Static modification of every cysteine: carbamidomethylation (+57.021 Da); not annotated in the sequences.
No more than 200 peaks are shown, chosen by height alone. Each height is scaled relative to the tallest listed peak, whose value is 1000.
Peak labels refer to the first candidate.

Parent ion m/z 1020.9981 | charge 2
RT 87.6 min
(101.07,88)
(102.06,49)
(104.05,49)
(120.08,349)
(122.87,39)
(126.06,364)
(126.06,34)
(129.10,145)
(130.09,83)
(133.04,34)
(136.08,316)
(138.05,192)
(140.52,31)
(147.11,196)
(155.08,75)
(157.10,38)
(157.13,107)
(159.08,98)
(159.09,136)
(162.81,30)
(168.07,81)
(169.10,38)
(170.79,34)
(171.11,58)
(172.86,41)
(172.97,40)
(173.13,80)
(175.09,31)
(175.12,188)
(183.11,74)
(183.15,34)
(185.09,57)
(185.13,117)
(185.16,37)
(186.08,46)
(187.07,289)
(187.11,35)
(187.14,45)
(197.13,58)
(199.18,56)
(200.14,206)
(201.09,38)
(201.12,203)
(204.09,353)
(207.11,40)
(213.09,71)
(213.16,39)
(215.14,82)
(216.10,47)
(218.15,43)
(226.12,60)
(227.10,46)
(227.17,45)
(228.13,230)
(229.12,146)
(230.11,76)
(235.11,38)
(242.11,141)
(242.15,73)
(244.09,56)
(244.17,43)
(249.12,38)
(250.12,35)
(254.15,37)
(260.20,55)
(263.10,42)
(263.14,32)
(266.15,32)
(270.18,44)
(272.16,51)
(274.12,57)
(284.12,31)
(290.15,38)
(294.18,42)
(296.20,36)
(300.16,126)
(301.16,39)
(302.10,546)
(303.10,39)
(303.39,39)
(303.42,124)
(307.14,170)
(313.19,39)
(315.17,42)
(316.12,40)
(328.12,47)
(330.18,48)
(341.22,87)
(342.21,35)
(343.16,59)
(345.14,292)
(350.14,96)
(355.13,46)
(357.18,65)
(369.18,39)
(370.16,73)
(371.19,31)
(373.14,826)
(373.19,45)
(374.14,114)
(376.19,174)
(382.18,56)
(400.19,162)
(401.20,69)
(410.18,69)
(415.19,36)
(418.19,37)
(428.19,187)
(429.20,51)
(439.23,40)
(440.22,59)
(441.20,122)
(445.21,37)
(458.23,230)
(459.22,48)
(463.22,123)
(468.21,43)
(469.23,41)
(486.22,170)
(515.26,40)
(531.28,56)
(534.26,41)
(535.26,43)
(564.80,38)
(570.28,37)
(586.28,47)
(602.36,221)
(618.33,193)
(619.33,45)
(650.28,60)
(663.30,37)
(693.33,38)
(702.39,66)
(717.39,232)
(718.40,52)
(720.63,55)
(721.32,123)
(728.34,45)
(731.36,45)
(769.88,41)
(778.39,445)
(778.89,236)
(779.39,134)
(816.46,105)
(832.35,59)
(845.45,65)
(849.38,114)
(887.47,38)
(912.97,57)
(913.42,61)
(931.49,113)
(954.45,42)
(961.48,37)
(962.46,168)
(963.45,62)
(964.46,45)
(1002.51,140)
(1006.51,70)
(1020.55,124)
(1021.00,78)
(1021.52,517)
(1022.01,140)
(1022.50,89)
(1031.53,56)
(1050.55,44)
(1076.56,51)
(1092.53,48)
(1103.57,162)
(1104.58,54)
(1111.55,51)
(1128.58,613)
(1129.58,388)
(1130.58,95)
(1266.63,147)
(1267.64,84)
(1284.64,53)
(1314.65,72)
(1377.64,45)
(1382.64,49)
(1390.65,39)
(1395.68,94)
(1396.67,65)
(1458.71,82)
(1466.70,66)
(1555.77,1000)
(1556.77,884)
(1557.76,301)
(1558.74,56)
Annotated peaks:
y1 +R 175.12
y2 +D 290.15
y4 +LQ 531.28
y5 +S 618.33
y6 +V 717.39
y7 +Q 845.45
y8 +W 1031.53
y9 +P 1128.58
y9++ 564.80
y12 +GSW 1458.71
y13 +P 1555.77
y13++ 778.39
b2 +GE 187.07
b3 +D 302.10
b4 +A 373.14
b5 +I 486.22
y3-H2O 400.19
y9-NH3 1111.55
y13-NH3++ 769.88
b4-H2O 355.13
b5-H2O 468.21
a2 159.08
a4 345.14
a5 458.23
internal-PGS 242.11
internal-DAI 300.16
internal-QVS 315.17
internal-EDA 316.12
internal-LQD 357.18
internal-PGSW 428.19
internal-EDAI 429.20
imm. Q 101.07
imm. E 102.06
imm. W 159.09
internal-DAI iso1 301.16
b3 iso1 303.10
b4 iso1 374.14
y5 iso1 619.33
y6 iso1 718.40
y13++ iso1 778.89
y13++ iso2 779.39
y9 iso1 1129.58
y9 iso2 1130.58
y13 iso1 1556.77
y13 iso2 1557.76
Best match: GEDAIPGSWPWQVSLQDR
How sure: 99%
Theoretical neutral mass: 2039.9701 Da; Error: +5.7 ppm; Bonds covered: 13 of 17; Protein: Chymotrypsinogen B (Ctrb1, Q9CR35); Location: 37-54; Taxon: Mus musculus; Termini: one end was not made by the enzyme

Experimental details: The study's record names Homo sapiens and Mus musculus. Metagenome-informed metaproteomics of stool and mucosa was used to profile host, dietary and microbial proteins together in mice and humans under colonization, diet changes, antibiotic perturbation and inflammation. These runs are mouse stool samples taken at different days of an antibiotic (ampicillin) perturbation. The peptides come from proteins digested with trypsin. Fragmentation was done with HCD.